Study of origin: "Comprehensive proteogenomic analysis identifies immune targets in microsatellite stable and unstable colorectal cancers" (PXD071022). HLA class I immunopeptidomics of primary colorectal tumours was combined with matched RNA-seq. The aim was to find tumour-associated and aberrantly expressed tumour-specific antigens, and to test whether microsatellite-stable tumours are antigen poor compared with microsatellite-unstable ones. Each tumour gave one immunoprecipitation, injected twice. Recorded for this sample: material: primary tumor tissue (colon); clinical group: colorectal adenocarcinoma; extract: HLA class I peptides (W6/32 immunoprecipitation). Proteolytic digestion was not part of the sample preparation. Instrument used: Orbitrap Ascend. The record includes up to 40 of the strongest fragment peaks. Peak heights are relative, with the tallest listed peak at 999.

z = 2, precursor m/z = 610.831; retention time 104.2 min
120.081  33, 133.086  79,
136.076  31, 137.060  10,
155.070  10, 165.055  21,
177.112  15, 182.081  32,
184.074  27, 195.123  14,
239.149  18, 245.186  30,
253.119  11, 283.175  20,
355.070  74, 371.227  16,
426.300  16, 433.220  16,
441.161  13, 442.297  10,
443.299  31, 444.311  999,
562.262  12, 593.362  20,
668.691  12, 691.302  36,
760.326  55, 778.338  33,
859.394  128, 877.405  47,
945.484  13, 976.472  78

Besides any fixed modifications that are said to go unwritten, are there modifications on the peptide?
Yes, it bears cyclisation to pyroglutamate on the N-terminus.

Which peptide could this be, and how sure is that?
(pyro)-QHAIEESVVLI
Match confidence: 0.99

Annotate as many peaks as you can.
245.186 is y2, 433.220 is b4, 562.262 is b5, 691.302 is b6, 760.326 is b7-H2O, 778.338 is b7, 859.394 is b8-H2O, 877.405 is b8, 976.472 is b9

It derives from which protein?
Eukaryotic translation initiation factor 3 subunit H (EIF3H, O15372), residues 141 to 151.